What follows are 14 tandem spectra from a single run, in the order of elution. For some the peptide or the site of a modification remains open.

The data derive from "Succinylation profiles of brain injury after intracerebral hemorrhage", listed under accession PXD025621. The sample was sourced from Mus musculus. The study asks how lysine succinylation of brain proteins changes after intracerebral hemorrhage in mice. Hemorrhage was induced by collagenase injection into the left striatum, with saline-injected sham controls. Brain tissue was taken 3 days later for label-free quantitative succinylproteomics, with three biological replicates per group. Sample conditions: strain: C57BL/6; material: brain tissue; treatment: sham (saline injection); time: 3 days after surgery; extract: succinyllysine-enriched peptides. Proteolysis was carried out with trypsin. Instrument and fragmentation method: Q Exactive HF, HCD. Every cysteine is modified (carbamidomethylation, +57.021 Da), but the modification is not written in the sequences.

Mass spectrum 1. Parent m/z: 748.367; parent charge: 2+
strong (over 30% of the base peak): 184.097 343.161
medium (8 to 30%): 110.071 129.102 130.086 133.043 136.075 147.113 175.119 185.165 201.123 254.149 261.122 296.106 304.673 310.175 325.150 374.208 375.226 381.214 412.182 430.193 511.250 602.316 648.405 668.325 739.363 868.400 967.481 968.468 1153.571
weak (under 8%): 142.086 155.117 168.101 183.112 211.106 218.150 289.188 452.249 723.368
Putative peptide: K[Succinyl]NSVVEASEAAYK
Estimated probability: 0.99
Other candidates: nothing close
Elemental formula: C64H102N16O25
Fragment assignments:
m/z 147.11: y1
m/z 310.18: y2
m/z 381.21: y3
m/z 452.25: y4
m/z 668.33: y6
m/z 739.36: y7
m/z 868.40: y8
m/z 967.48: y9
m/z 1153.57: y11
m/z 343.16: b2
m/z 430.19: b3
m/z 129.10: y1-H2O
m/z 130.09: y1-NH3
m/z 325.15: b2-H2O
m/z 412.18: b3-H2O
m/z 511.25: b4-H2O
m/z 201.12: a1
m/z 136.08: imm(Y)

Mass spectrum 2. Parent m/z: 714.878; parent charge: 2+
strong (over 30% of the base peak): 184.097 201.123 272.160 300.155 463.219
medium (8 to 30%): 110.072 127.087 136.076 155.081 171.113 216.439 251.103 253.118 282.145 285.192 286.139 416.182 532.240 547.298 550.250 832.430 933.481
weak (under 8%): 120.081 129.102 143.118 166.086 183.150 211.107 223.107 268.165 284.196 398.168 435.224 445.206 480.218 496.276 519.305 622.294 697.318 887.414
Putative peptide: VAEELALEQAK[Succinyl]K
Estimated probability: 0.50
Other candidates: VAEELALEQAKK[Succinyl] 0.10; other 0.40
Fragment assignments for the leading candidate:
m/z 171.11: b2
m/z 300.16: b3
m/z 129.10: y1-H2O
m/z 282.15: b3-H2O
m/z 143.12: a2
m/z 272.16: a3

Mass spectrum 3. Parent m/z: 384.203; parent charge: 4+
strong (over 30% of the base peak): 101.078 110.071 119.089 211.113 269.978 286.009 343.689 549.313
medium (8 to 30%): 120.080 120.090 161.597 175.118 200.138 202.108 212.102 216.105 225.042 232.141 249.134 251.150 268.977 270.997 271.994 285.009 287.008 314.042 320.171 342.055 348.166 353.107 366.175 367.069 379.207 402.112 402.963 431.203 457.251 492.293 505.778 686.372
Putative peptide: HK[Succinyl]TGPNLHGLFGR
Estimated probability: 0.99
Other candidates: nothing close
Elemental formula: C68H104N22O19
Fragment assignments:
m/z 175.12: y1
m/z 232.14: y2
m/z 379.21: y3
m/z 492.29: y4
m/z 549.31: y5
m/z 686.37: y6
m/z 343.69: y6++
m/z 457.25: y8++
m/z 505.78: y9++
m/z 366.18: b2
m/z 348.17: b2-H2O
m/z 110.07: imm(H)
m/z 120.08: imm(F)

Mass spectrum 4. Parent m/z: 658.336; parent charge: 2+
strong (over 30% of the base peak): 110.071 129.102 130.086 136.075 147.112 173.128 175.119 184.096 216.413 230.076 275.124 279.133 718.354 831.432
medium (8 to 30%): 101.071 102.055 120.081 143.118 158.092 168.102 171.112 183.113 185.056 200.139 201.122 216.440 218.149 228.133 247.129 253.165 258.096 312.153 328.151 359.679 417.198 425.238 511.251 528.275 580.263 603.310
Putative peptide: VAQDWLK[Succinyl]EAR
Estimated probability: 0.90
Other candidates: nothing close
Elemental formula: C58H90N16O19
Fragment assignments:
m/z 175.12: y1
m/z 603.31: y4
m/z 171.11: b2
m/z 158.09: y1-NH3
m/z 143.12: a2
m/z 101.07: imm(Q)
m/z 102.06: imm(E)

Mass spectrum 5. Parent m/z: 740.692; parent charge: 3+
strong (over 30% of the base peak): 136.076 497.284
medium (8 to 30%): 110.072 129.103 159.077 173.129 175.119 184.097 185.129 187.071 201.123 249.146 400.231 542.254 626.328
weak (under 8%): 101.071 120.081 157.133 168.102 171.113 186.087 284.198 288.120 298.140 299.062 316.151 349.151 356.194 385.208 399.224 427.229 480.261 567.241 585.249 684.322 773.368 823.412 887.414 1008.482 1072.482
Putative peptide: DATSK[Succinyl]VALVYGQM[Oxidation]NEPPGAR
Estimated probability: 0.90
Other candidates: nothing close
Elemental formula: C94H150N26O34S
Fragment assignments:
m/z 175.12: y1
m/z 400.23: y4
m/z 497.28: y5
m/z 249.15: y5++
m/z 626.33: y6
m/z 887.41: y8
m/z 1072.48: y10
m/z 187.07: b2
m/z 288.12: b3
m/z 773.37: b7
m/z 480.26: y5-NH3
m/z 823.41: y8-CH4SO
m/z 1008.48: y10-CH4SO
m/z 585.25: b5-H2O
m/z 684.32: b6-H2O
m/z 159.08: a2
m/z 157.13: AL-CO internal
m/z 171.11: VA internal
m/z 185.13: AL internal
m/z 186.09: GQ internal
m/z 284.20: VAL internal
m/z 298.14: SK[Succinyl]-H2O internal
m/z 316.15: SK[Succinyl] internal
m/z 349.15: YGQ internal
m/z 399.22: K[Succinyl]VA internal
m/z 101.07: imm(Q)
m/z 136.08: imm(Y)

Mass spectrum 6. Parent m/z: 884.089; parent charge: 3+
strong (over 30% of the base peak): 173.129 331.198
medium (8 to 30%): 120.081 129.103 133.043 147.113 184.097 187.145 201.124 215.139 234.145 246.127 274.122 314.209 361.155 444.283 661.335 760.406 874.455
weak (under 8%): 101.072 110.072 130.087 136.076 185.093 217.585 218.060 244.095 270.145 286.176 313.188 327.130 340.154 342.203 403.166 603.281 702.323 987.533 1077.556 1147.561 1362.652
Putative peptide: TVCIEK[Succinyl]NETLGGTCLNVGCIPSK
Estimated probability: 0.99
Other candidates: nothing close
Elemental formula: C109H184N30O40S3
Fragment assignments:
m/z 147.11: y1
m/z 234.15: y2
m/z 331.20: y3
m/z 444.28: y4
m/z 661.34: y6
m/z 760.41: y7
m/z 874.46: y8
m/z 987.53: y9
m/z 1147.56: y10
m/z 1362.65: y13
m/z 201.12: b2
m/z 361.16: b3
m/z 603.28: b5
m/z 129.10: y1-H2O
m/z 130.09: y1-NH3
m/z 313.19: y3-H2O
m/z 173.13: a2
m/z 185.09: PS internal
m/z 187.15: TL-CO internal
m/z 215.14: TL internal
m/z 218.06: GC internal
m/z 244.10: NE internal
m/z 246.13: CI-CO internal
m/z 274.12: CI internal
m/z 403.17: CIE internal
m/z 133.04: imm(C(cam))

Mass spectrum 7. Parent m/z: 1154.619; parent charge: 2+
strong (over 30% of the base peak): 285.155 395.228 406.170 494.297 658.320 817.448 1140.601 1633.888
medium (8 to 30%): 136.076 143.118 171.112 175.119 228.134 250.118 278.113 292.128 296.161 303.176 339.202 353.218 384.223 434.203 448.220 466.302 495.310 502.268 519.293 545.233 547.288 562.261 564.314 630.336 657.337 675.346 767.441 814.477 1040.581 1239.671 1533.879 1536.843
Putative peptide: VGINYQPPTVVPGGDLAK[Succinyl]VQR
Estimated probability: 0.90
Other candidates: nothing close
Elemental formula: C103H166N28O32
Fragment assignments:
m/z 175.12: y1
m/z 303.18: y2
m/z 814.48: y6
m/z 1140.60: y10
m/z 1239.67: y11
m/z 1536.84: y14
m/z 1633.89: y15
m/z 817.45: y15++
m/z 384.22: b4
m/z 547.29: b5
m/z 675.35: b6
m/z 657.34: b6-H2O
m/z 658.32: b6-NH3
m/z 519.29: a5
m/z 143.12: GI-CO internal
m/z 171.11: GI internal
m/z 228.13: IN internal
m/z 250.12: NY-CO internal
m/z 278.11: NY internal
m/z 285.16: GIN internal
m/z 292.13: YQ internal
m/z 296.16: PPT internal
m/z 353.22: VVPG internal
m/z 395.23: PPTV internal
m/z 406.17: NYQ internal
m/z 448.22: GINY internal
m/z 494.30: PPTVV internal
m/z 136.08: imm(Y)

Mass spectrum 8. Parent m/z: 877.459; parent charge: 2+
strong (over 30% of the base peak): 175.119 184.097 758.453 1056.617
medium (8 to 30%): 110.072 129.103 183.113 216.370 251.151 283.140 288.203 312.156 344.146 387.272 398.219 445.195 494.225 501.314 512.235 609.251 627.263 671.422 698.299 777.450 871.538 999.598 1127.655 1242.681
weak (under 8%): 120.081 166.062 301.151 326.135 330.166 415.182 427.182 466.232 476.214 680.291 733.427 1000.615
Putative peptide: [Gln->pyro-Glu]-QATK[Succinyl]DAGQISGLNVLR
Estimated probability: 0.99
Other candidates: nothing close
Elemental formula: C74H124N22O27
Fragment assignments:
m/z 175.12: y1
m/z 288.20: y2
m/z 387.27: y3
m/z 501.31: y4
m/z 671.42: y6
m/z 758.45: y7
m/z 871.54: y8
m/z 999.60: y9
m/z 1056.62: y10
m/z 1127.66: y11
m/z 1242.68: y12
m/z 512.24: b4
m/z 627.26: b5
m/z 698.30: b6
m/z 494.23: b4-H2O
m/z 609.25: b5-H2O
m/z 680.29: b6-H2O
m/z 312.16: TK[Succinyl]-H2O internal
m/z 330.17: TK[Succinyl] internal
m/z 344.15: K[Succinyl]D internal
m/z 415.18: K[Succinyl]DA internal
m/z 427.18: TK[Succinyl]D-H2O internal
m/z 445.20: TK[Succinyl]D internal

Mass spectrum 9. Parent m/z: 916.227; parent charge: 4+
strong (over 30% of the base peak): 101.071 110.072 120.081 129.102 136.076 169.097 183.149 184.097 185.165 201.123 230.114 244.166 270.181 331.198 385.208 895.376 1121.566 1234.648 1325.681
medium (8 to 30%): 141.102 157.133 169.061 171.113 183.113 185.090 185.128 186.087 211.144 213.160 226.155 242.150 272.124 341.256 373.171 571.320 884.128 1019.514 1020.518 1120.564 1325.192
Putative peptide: GDVTTQVALQPALK[Succinyl]FNGGGHINHTIFWTNLSPK
Estimated probability: 0.60
Other candidates: other 0.40
Fragment assignments:
m/z 244.17: y2
m/z 331.20: y3
m/z 1325.19: y23++
m/z 272.12: b3
m/z 373.17: b4
m/z 129.10: y1-H2O
m/z 226.16: y2-H2O
m/z 101.07: imm(Q)
m/z 110.07: imm(H)
m/z 120.08: imm(F)

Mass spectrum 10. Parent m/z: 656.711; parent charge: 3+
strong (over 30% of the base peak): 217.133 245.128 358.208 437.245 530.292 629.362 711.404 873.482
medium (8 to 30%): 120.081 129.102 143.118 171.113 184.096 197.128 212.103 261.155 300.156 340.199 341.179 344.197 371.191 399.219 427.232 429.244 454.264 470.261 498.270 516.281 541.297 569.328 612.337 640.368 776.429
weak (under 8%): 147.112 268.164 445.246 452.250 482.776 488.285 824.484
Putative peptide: VAAK[Succinyl]VAALTGLPFVTAPNK
Estimated probability: 0.99
Other candidates: nothing close
Elemental formula: C91H150N22O26
Fragment assignments:
m/z 147.11: y1
m/z 261.16: y2
m/z 358.21: y3
m/z 429.24: y4
m/z 530.29: y5
m/z 629.36: y6
m/z 776.43: y7
m/z 873.48: y8
m/z 437.25: y8++
m/z 171.11: b2
m/z 470.26: b4
m/z 569.33: b5
m/z 640.37: b6
m/z 711.40: b7
m/z 824.48: b8
m/z 129.10: y1-H2O
m/z 340.20: y3-H2O
m/z 341.18: y3-NH3
m/z 612.34: y6-NH3
m/z 452.25: b4-H2O
m/z 454.26: b9-H2O++
m/z 482.78: b10-H2O++
m/z 143.12: a2
m/z 212.10: PN internal
m/z 217.13: PF-CO internal
m/z 245.13: PF internal
m/z 268.16: GLP internal
m/z 300.16: AK[Succinyl] internal
m/z 344.20: PFV internal
m/z 371.19: AAK[Succinyl] internal
m/z 445.25: PFVT internal
m/z 516.28: PFVTA internal
m/z 120.08: imm(F)

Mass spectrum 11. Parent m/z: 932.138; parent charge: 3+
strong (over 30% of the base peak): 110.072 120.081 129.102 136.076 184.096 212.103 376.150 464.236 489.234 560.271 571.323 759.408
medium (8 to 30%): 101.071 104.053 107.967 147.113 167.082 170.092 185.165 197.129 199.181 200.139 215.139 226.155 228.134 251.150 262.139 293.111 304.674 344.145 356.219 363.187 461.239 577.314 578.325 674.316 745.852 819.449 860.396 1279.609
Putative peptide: VIGM[Oxidation]HYFSPVDK[Succinyl]MQLLEIITTDK
Estimated probability: 0.60
Other candidates: VIGMHYFSPVDK[Succinyl]M[Oxidation]QLLEIITTDK 0.30
Fragment assignments for the leading candidate:
m/z 147.11: y1
m/z 262.14: y2
m/z 363.19: y3
m/z 464.24: y4
m/z 577.31: y5
m/z 819.45: y7
m/z 745.85: b12++
m/z 129.10: y1-H2O
m/z 185.17: a2
m/z 356.22: LLE internal
m/z 101.07: imm(Q)
m/z 104.05: imm(M)
m/z 110.07: imm(H)
m/z 120.08: imm(F)
m/z 136.08: imm(Y)

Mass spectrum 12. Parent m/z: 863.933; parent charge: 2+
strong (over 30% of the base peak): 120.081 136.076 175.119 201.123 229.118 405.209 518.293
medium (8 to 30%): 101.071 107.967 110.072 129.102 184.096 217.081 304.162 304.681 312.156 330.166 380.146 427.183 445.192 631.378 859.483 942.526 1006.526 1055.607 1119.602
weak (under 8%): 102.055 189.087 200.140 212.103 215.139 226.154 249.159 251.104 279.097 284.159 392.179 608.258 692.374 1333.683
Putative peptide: DLTDYLM[Oxidation]K[Succinyl]ILTER
Estimated probability: 0.99
Other candidates: nothing close
Elemental formula: C75H123N17O27S
Fragment assignments:
m/z 175.12: y1
m/z 304.16: y2
m/z 405.21: y3
m/z 518.29: y4
m/z 631.38: y5
m/z 859.48: y6
m/z 1006.53: y7
m/z 1119.60: y8
m/z 229.12: b2
m/z 330.17: b3
m/z 445.19: b4
m/z 608.26: b5
m/z 942.53: y7-CH4SO
m/z 1055.61: y8-CH4SO
m/z 312.16: b3-H2O
m/z 427.18: b4-H2O
m/z 201.12: a2
m/z 189.09: TD-CO internal
m/z 215.14: LT internal
m/z 217.08: TD internal
m/z 251.10: DY-CO internal
m/z 279.10: DY internal
m/z 380.15: TDY internal
m/z 392.18: DYL internal
m/z 102.06: imm(E)
m/z 136.08: imm(Y)

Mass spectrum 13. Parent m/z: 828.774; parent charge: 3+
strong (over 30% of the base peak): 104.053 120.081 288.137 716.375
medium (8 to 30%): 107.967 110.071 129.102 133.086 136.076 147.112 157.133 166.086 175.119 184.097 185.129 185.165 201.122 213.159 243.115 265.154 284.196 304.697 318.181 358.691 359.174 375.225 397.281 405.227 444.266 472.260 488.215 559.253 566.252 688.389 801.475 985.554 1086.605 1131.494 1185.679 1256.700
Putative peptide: ALVILAK[Succinyl]GAEEMETVIPVDVMR
Estimated probability: 0.90
Other candidates: nothing close
Elemental formula: C109H186N26O35S2
Fragment assignments:
m/z 175.12: y1
m/z 405.23: y3
m/z 716.38: y6
m/z 358.69: y6++
m/z 185.13: b2
m/z 284.20: b3
m/z 397.28: b4
m/z 157.13: a2
m/z 104.05: imm(M)

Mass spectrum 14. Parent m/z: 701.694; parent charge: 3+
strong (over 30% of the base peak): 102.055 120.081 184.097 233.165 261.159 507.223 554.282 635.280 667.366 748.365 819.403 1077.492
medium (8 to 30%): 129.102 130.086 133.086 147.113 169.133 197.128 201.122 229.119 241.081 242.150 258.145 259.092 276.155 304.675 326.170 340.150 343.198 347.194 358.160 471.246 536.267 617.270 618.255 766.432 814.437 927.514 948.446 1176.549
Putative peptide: IFPVEK[Succinyl]LVEEAIQCAEK
Estimated probability: 0.99
Other candidates: nothing close
Elemental formula: C94H151N21O31S
Fragment assignments:
m/z 147.11: y1
m/z 276.16: y2
m/z 347.19: y3
m/z 507.22: y4
m/z 635.28: y5
m/z 748.37: y6
m/z 819.40: y7
m/z 948.45: y8
m/z 1077.49: y9
m/z 1176.55: y10
m/z 261.16: b2
m/z 814.44: b6
m/z 927.51: b7
m/z 129.10: y1-H2O
m/z 130.09: y1-NH3
m/z 258.15: y2-H2O
m/z 617.27: y5-H2O
m/z 618.26: y5-NH3
m/z 233.17: a2
m/z 169.13: PV-CO internal
m/z 197.13: PV internal
m/z 201.12: VE-CO internal
m/z 229.12: VE internal
m/z 241.08: EE-H2O internal
m/z 242.15: IQ internal
m/z 259.09: EE internal
m/z 326.17: PVE internal
m/z 340.15: EK[Succinyl]-H2O internal
m/z 358.16: EK[Succinyl] internal
m/z 471.25: EK[Succinyl]L internal
m/z 554.28: PVEK[Succinyl] internal
m/z 667.37: PVEK[Succinyl]L internal
m/z 766.43: PVEK[Succinyl]LV internal
m/z 102.06: imm(E)
m/z 120.08: imm(F)